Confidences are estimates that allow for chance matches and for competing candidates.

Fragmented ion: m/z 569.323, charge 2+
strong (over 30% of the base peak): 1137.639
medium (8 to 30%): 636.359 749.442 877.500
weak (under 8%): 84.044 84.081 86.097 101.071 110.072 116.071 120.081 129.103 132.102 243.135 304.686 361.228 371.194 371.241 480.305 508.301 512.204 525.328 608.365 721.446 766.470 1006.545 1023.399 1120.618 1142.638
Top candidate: RLTHQIQEL
ID confidence: very strong, 99%
Lower-ranked matches: n/a
Elemental formula: C49H84N16O15
Calculated monoisotopic mass: 1136.6302 Da
Explained intensity: 90%
Bonds covered: 6 of 8
From protein: Neogenin (NEO1, Q92859)
Location: 1014-1022
Protein's organism: Homo sapiens
Observed mass: 1136.631 Da
Peaks accounted for: {"1137.639": "parent", "636.359": "b5", "877.500": "b7", "749.442": "b6", "1006.545": "b8", "508.301": "b4", "721.446": "a6", "86.097": "Imm-L/I", "101.071": "Imm-Q", "84.044": "Imm-E-H2O", "110.072": "Imm-H", "371.194": "y3-H2O", "480.305": "a4", "132.102": "y1", "608.365": "a5", "371.241": "b3", "243.135": "y2-H2O"}

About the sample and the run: Source organism: Homo sapiens. The sample: run type: fraction series; strain: SK-N-MC expressing HLA-A*02:01; material: cells; health: Ewing sarcoma; treatment: untreated; extract: HLA class I peptides (bb7.2 immunoprecipitation); fraction: 7. No protease was added before measurement. Mass spectrometer: Orbitrap Fusion.